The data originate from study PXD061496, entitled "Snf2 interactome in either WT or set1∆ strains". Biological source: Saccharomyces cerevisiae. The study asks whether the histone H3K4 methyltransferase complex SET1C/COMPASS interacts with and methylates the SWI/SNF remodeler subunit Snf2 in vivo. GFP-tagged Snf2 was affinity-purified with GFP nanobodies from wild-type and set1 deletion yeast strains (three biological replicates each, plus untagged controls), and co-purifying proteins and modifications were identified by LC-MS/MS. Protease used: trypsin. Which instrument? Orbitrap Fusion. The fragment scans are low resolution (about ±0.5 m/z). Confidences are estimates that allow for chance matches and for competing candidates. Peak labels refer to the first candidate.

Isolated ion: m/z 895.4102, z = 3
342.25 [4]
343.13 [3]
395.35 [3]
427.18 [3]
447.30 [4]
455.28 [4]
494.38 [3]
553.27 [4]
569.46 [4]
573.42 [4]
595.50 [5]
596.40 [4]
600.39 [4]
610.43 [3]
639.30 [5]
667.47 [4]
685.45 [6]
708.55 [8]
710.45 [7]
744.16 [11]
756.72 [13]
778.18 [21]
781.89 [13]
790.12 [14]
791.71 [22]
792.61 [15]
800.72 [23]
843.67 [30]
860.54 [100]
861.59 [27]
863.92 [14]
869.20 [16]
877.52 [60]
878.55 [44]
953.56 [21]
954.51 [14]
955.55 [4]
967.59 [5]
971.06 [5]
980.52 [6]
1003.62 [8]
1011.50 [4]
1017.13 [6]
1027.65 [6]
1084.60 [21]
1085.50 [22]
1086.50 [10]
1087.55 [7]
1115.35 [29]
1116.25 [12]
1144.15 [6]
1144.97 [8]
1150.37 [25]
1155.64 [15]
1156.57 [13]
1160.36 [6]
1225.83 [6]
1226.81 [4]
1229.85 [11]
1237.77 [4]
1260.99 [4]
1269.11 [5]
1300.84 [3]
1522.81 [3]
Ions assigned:
  494.38 y4
  953.56 y8
  1155.64 y10
  1115.35 y20(2+)
  744.16 y20(3+)
  342.25 b3
  455.28 b4
  600.39 b11(2+)
  1300.84 b12
  708.55 b13(2+)
  980.52 b18(2+)
  1225.83 b22(2+)
  1269.11 b23(2+)
  595.50 b6-18
  791.71 b15-18(2+) or y14-18(2+)
  800.72 b15(2+) or y14(2+)
  1084.60 y9 or b10
  954.51 y8 iso1
  1156.57 y10 iso1
Peptide candidates: {"INNISAEDRADTDLAMNDDDFLSK picked at isotope +1": 0.99}
Theoretical neutral mass: 2682.2079 Da | Intensity explained: 27% | Cleavages seen: 11 of 23 | Protein: Transcription regulatory protein SNF2 (SNF2, P22082) | Protein positions: 1418-1441 | Taxon: Saccharomyces cerevisiae | Precursor neutral mass: 2683.209 Da (M+1 peak)